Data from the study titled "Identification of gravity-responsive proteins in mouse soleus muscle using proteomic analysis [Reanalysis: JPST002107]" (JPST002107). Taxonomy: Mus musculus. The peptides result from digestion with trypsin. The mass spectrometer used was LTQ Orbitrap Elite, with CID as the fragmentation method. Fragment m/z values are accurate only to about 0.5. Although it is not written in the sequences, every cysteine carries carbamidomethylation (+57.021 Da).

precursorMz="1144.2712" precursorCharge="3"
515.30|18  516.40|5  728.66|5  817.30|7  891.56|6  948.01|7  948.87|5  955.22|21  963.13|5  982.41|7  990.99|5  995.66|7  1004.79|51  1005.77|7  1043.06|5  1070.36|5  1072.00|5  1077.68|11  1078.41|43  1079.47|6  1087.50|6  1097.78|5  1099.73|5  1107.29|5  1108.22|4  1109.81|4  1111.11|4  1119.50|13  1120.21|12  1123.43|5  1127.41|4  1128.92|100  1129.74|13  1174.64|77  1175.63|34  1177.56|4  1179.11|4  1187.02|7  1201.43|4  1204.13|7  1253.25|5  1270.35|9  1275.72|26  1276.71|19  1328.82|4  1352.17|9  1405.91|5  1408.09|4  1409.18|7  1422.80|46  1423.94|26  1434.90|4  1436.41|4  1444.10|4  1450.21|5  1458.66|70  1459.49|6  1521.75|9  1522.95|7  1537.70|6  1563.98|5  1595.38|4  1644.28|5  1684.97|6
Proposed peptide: IHKLVIAN(deam)ALIEDEGEYVFTPDAYNVPLSAK
Confidence: 50%
Also possible: IHKLVIANALIEDEGEYVFTPDAYNVPLSAK at M+1 (20%)
Fragment ions under the best match: 515.30 (y5), 516.40 (y5+i), 891.56 (y8), 1004.79 (b18²⁺), 1077.68 (y10), 1078.41 (b19²⁺), 1120.21 (b20-H2O²⁺), 1128.92 (b20²⁺), 1174.64 (y11), 1175.63 (y11+i), 1179.11 (y21²⁺), 1275.72 (y12), 1276.71 (y12+i), 1328.82 (y24²⁺), 1352.17 (b24²⁺), 1409.18 (b25²⁺), 1422.80 (y13), 1423.94 (y13+i), 1458.66 (b26²⁺), 1521.75 (y14), 1563.98 (b28²⁺), 1684.97 (y15)